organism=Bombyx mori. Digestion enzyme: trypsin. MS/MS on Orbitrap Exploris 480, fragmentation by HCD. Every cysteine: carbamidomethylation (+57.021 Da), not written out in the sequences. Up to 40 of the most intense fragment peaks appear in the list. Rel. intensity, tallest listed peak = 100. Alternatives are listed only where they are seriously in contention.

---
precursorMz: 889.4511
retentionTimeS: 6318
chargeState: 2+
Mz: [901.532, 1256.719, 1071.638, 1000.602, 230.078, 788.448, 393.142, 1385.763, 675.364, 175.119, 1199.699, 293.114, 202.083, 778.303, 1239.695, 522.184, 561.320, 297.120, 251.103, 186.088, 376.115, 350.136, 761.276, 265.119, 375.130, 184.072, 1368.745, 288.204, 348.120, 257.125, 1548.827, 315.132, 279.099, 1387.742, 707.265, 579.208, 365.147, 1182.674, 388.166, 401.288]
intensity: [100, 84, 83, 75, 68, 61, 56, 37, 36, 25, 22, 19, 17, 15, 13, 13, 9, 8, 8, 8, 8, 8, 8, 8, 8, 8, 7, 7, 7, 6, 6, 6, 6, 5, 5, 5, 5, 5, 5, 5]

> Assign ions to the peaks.
175.119 y1 +R, 288.204 y2 +L, 401.288 y3 +L, 561.320 y4 +C, 675.364 y5 +N, 788.448 y6 +I, 901.532 y7 +I, 1000.602 y8 +V, 1071.638 y9 +A, 1199.699 y10 +Q, 1256.719 y11 +G, 1385.763 y12 +E, 1548.827 y13 +Y, 230.078 b2 +ND, 393.142 b3 +Y, 522.184 b4 +E, 579.208 b5 +G, 707.265 b6 +Q, 778.303 b7 +A, 1182.674 y10-NH3, 1239.695 y11-NH3, 1368.745 y12-NH3, 375.130 b3-H2O, 376.115 b3-NH3, 761.276 b7-NH3, 202.083 a2, 365.147 a3, 186.088 internal GQ, 251.103 internal DY-CO, 257.125 internal GQA, 265.119 internal YE-CO, 279.099 internal DY, 293.114 internal YE, 297.120 internal EGQ-H2O, 315.132 internal EGQ, 350.136 internal YEG, 388.166 internal INC

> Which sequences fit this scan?
NDYEGQAVIINCLLR
Probability: 99%